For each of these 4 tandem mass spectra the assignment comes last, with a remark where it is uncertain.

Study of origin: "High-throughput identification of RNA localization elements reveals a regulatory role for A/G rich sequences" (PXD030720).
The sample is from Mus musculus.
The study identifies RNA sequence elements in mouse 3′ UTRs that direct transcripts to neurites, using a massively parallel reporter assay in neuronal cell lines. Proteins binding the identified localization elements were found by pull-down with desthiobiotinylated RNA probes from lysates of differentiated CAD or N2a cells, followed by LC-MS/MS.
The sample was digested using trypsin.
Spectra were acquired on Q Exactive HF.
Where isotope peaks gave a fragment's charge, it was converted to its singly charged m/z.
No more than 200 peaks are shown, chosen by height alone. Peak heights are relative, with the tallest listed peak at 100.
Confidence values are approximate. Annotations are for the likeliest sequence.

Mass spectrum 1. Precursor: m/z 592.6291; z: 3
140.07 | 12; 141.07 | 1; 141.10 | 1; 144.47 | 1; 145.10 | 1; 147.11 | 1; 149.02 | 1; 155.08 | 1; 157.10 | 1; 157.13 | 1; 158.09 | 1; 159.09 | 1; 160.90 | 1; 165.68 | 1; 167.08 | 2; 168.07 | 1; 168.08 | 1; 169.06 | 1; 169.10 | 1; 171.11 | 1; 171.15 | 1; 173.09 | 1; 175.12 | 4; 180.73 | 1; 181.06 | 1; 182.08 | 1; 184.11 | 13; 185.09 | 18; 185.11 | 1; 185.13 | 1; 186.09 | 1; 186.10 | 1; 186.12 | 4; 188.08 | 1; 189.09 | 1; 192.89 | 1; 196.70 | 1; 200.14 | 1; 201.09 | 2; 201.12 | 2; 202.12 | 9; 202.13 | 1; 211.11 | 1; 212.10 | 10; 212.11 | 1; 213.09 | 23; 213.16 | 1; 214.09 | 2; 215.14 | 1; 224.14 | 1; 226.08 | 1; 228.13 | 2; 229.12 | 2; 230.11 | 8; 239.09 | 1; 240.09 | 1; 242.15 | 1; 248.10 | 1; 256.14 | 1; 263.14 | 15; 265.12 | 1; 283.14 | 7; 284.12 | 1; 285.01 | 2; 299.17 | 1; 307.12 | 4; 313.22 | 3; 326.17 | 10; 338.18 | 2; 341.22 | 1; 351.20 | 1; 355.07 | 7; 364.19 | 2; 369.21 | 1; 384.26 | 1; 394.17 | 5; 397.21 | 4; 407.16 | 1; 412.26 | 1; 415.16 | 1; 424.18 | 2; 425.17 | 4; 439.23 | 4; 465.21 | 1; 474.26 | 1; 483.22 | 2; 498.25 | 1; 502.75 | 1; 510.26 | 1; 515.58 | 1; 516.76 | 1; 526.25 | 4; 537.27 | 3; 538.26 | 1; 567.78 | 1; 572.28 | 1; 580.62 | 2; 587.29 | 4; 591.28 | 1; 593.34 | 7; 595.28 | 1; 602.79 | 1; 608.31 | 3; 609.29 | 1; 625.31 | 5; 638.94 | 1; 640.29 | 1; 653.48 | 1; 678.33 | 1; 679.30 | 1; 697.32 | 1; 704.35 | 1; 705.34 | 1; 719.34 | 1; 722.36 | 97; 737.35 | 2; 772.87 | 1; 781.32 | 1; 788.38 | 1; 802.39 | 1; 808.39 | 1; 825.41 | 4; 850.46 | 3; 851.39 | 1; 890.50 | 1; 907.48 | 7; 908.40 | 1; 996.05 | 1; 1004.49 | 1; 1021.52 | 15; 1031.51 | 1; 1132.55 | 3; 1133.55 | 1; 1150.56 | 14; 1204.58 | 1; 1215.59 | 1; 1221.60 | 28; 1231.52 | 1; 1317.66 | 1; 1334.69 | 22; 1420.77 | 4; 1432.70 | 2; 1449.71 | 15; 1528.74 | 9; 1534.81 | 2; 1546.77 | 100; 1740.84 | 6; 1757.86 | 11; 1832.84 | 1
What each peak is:
157.13 → internal LA-CO
158.09 → y1-NH3
159.09 → W immonium
173.09 → internal AE-CO
175.12 → y1
185.13 → internal LA
186.12 → internal GK
201.09 → internal AE
201.12 → internal DL-CO
202.12 → a2
202.13 → internal DL-CO M+1
212.10 → b2-H2O
213.09 → b2-NH3
214.09 → b2-NH3 M+1
229.12 → internal DL
230.11 → b2
265.12 → internal TY
299.17 → a3
326.17 → internal PDL
338.18 → y2
397.21 → internal PDLA
424.18 → b4-H2O
425.17 → b4-NH3
439.23 → y3
502.75 → y8-NH3^2
526.25 → internal PDLAE
537.27 → b5-H2O
538.26 → b5-NH3
602.79 → y10-NH3^2
608.31 → b6-H2O
625.31 → y4
640.29 → internal PDLAEN
704.35 → y5-H2O
705.34 → y5-NH3
722.36 → y5
737.35 → b7-H2O
850.46 → y6
851.39 → b8-H2O
907.48 → y7
908.40 → b9-H2O
1004.49 → y8-NH3
1021.52 → y8
1132.55 → y9-H2O
1150.56 → y9
1204.58 → y10-NH3
1221.60 → y10
1317.66 → y11-NH3
1334.69 → y11
1432.70 → y12-NH3
1449.71 → y12
1528.74 → y13-H2O
1546.77 → y13
Rank 1: QTPDLAENGKPWTYR
Est. probability: 99%
Molecular formula: C79H118N22O25
Bond coverage: 13 of 14
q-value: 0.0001
Measured neutral mass: 1774.865 Da

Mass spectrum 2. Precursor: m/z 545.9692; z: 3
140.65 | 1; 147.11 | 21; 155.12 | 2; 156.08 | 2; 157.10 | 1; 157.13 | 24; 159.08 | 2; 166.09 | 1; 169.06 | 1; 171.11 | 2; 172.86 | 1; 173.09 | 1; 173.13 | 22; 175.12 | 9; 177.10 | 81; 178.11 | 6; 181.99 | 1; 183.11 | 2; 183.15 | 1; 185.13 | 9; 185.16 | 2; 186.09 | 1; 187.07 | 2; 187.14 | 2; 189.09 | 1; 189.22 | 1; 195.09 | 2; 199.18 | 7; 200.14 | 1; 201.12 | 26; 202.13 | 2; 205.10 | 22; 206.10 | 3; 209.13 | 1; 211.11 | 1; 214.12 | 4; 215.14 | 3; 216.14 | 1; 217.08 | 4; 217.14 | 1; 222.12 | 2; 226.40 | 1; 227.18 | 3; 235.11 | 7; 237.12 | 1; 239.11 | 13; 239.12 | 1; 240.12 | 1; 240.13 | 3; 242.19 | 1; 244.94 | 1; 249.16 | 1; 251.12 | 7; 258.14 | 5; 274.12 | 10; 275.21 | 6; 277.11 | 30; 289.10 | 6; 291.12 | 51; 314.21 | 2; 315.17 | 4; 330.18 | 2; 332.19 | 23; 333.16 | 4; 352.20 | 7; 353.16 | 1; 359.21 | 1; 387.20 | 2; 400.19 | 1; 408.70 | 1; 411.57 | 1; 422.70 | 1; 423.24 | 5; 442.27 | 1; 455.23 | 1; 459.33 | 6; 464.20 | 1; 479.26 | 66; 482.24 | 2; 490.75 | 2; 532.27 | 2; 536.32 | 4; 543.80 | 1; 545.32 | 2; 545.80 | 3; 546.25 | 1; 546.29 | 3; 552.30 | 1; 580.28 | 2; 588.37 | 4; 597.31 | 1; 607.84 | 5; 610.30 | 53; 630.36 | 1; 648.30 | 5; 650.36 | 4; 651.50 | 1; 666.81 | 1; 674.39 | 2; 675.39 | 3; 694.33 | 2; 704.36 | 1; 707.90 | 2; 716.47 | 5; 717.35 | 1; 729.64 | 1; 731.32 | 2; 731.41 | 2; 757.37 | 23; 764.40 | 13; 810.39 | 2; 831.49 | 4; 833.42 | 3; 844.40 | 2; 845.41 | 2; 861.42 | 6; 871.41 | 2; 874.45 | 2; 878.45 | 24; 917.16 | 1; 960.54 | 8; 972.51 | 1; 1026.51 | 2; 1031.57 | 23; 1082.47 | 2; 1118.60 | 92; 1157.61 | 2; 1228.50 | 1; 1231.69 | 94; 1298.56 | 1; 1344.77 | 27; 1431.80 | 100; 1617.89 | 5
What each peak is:
147.11 → y1
157.13 → internal AL-CO
159.08 → internal SA
173.13 → internal SL-CO
177.10 → a2
178.11 → a2 M+1
183.11 → internal SL-H2O
185.13 → internal AL
199.18 → internal LL-CO
201.12 → internal SL
202.13 → internal SL M+1
205.10 → b2
206.10 → b2 M+1
227.18 → internal LL
235.11 → internal FS
240.13 → internal KE-H2O
242.19 → internal LK
258.14 → internal KE
274.12 → b3-H2O
275.21 → y2
314.21 → internal SLL
387.20 → b4-H2O
459.33 → y4
580.28 → b11-H2O^2
588.37 → y5
716.47 → y6
831.49 → y7
960.54 → y8
1031.57 → y9
1118.60 → y10
1231.69 → y11
1344.77 → y12
1431.80 → y13
Rank 1: GFSLLSAEDKEALKK
Est. probability: 99%
Molecular formula: C73H122N18O24
Bond coverage: 12 of 14
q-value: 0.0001
Measured neutral mass: 1634.886 Da

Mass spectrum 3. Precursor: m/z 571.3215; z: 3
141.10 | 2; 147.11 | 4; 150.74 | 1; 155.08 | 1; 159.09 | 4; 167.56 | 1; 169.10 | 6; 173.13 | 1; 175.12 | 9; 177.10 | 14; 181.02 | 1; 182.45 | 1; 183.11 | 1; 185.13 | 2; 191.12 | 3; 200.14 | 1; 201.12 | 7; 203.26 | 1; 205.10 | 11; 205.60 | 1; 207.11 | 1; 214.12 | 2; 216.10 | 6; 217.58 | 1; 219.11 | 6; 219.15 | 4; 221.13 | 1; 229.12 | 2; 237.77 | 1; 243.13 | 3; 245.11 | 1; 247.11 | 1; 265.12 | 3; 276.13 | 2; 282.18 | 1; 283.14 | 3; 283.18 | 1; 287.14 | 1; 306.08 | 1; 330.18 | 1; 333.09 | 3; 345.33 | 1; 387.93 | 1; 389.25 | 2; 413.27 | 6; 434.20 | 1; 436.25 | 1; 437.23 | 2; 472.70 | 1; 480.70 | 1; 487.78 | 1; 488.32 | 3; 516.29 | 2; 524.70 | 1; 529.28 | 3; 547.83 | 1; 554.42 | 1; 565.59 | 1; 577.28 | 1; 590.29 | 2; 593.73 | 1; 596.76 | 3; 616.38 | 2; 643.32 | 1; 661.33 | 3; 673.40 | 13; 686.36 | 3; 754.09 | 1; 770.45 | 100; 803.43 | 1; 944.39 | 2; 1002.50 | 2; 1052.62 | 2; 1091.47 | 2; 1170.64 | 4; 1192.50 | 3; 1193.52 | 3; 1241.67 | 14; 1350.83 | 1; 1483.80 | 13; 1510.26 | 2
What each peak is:
141.10 → internal AP-CO
155.08 → internal PG
169.10 → internal AP
173.13 → internal VT-CO
175.12 → y1
177.10 → internal FG-CO
183.11 → internal VT-H2O
185.13 → internal AL
191.12 → internal AF-CO
201.12 → internal VT
205.10 → internal FG
216.10 → b3
219.11 → internal AF
276.13 → internal AFG
282.18 → internal PAL
283.14 → internal PGQ
287.14 → b4
389.25 → y3
434.20 → b5
488.32 → y4
590.29 → b7
616.38 → y5
643.32 → b8-H2O
661.33 → b8
673.40 → y6
770.45 → y7
Rank 1: SGAAFGVAPALPGQVTIR
Est. probability: 99%
Molecular formula: C77H126N22O22
Bond coverage: 11 of 17
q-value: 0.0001
Measured neutral mass: 1710.943 Da

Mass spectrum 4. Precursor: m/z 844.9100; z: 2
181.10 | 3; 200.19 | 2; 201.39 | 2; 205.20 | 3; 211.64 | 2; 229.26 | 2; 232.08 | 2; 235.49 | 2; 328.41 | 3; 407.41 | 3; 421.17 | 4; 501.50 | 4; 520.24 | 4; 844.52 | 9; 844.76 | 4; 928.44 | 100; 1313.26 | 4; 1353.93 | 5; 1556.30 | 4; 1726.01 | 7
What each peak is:
421.17 → b4
520.24 → b5
928.44 → y8
Rank 1: FSEGVLQPPSQDQEK
Est. probability: 60%
Measured neutral mass: 1687.805 Da